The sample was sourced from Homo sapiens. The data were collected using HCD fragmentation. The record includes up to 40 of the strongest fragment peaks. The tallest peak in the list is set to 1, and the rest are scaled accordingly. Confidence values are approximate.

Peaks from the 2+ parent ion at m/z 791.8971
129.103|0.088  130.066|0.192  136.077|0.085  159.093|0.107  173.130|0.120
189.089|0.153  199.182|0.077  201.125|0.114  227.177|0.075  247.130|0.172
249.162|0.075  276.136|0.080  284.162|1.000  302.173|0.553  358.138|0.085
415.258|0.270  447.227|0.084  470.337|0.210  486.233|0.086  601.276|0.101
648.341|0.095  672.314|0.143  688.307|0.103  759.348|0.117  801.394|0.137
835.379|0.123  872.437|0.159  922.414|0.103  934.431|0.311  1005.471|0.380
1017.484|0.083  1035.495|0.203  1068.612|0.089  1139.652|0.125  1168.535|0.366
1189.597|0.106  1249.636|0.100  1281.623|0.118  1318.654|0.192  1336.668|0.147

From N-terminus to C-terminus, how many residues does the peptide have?
Residue count: 14.

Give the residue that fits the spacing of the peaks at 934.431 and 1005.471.
Here the gap is 71.040, a match for alanine (A) with its residue mass of 71.037.

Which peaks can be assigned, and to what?
247.130: y2
648.341: y5
934.431: y8
1005.471: y9
1168.535: y10
1281.623: y11
189.089: b2
302.173: b3
415.258: b4
1249.636: b11
1336.668: b12
284.162: b3-18
1318.654: b12-18
173.130: int(SI-28)
199.182: int(IL-28)
201.125: int(SI)
227.177: int(IL)
358.138: int(AGND)
136.077: imm(Y)
159.093: imm(W)

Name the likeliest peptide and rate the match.
STILYAGNDKWSID [confident, 99%]

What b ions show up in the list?
b2, b3, b4, b11 and b12.

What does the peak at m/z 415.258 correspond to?
m/z: 415.258 | Ion: b4 | Description: the first 4 residues (STIL), charge 1+